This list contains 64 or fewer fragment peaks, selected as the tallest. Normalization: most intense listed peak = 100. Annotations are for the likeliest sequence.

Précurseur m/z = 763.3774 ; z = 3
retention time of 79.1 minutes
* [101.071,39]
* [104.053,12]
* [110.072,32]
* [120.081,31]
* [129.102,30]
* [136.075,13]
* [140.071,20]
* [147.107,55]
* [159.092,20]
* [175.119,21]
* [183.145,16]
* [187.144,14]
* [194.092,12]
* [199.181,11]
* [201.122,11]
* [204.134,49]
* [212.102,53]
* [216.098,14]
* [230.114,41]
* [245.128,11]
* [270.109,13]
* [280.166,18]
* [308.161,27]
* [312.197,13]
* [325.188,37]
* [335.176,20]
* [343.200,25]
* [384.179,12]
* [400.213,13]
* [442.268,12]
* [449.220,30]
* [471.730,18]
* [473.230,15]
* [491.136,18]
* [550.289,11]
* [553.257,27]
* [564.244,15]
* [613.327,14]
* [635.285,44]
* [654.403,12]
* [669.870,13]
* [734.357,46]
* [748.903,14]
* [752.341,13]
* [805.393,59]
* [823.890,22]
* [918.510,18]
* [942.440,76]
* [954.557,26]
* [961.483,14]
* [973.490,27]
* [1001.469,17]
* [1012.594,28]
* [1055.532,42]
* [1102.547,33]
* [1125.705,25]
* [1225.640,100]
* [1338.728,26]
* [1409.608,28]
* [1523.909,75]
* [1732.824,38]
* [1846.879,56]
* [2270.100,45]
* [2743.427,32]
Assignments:
* 101.07 = a1
* 104.05 = immonium M
* 110.07 = immonium H
* 129.10 = y1-H2O
* 204.13 = y2
* 212.10 = b2-H2O
* 230.11 = b2
* 325.19 = b3-H2O
* 335.18 = y3
* 343.20 = b3
* 442.27 = b4
* 449.22 = y4
* 471.73 = y9^2+
* 564.24 = y5
* 613.33 = y12^2+
* 635.29 = y6
* 669.87 = y13^2+
* 734.36 = y7
* 748.90 = y15^2+
* 805.39 = y8
* 942.44 = y9
* 1055.53 = y10
* 1225.64 = y12
* 1338.73 = y13
* 1732.82 = y17
* 1846.88 = y18
Candidate: QTIVNSC(+45.99)GTIGLLHAVAN(+0.98)NMGK
Certainty: 95%
Close rivals: nothing close
PTMs: methylthio (MMTS) blocking on C7 and deamidation on N18; Chemical formula: C95H162N28O31S3; Calculated mass: 2287.1123 Da; Matched intensity: 53%; Bond coverage: 16 of 21; Precursor neutral mass: 2287.110 Da; Order not shown by the fragments: Q1-T2, S6-C7, G8-T9, G11-L12, G21-K22

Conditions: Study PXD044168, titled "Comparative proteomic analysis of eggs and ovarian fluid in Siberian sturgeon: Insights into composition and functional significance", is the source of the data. The sample material stems from Acipenser baerii. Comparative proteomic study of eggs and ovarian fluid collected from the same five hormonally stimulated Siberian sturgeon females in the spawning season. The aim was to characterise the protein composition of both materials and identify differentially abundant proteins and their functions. Proteolytic enzyme: trypsin. The experiment used Orbitrap Exploris 480 as its mass spectrometer.